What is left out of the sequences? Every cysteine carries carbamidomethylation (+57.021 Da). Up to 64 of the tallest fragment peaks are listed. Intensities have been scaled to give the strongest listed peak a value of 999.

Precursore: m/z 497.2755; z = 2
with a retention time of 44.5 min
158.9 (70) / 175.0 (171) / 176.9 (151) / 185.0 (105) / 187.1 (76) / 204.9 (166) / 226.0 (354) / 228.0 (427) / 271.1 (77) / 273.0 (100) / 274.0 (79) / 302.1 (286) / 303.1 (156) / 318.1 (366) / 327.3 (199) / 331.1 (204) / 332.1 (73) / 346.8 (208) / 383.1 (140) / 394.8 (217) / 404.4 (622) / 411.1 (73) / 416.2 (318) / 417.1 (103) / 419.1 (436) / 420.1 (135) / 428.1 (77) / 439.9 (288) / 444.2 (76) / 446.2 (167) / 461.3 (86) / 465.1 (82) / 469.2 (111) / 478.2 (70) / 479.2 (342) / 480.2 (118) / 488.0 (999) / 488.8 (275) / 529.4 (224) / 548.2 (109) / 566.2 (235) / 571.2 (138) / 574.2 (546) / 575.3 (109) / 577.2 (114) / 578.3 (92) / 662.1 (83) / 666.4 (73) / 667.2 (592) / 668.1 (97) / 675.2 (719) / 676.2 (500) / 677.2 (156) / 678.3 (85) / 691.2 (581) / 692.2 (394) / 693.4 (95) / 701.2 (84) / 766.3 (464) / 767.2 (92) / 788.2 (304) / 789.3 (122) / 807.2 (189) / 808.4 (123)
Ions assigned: 175.0 y1 +R, 416.2 y3 +IK, 529.4 y4 +L, 346.8 y5^2+ +Y, 807.2 y6 +D, 404.4 y6^2+, 439.9 y7^2+ +A, 187.1 b2 +DA, 302.1 b3 +D, 465.1 b4 +Y, 691.2 b6 +LI, 158.9 a2, 488.0 precursor-H2O^2+, 417.1 y3 M+1, 808.4 y6 M+1
Peptide call: DADYLIKR
Assignment confidence: secure
Calculated mass: 992.5291 Da
Matched intensity: 30%
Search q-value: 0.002
Species: Escherichia coli
Order not shown by the fragments: none

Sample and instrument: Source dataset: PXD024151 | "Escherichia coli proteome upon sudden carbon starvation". Species: Escherichia coli. Sample details: material: cells. Proteolytic enzyme: trypsin. For these measurements the instrument was LTQ Orbitrap Elite and fragmentation was done by CID. Low-resolution MS/MS; allow 0.5 m/z on fragment masses.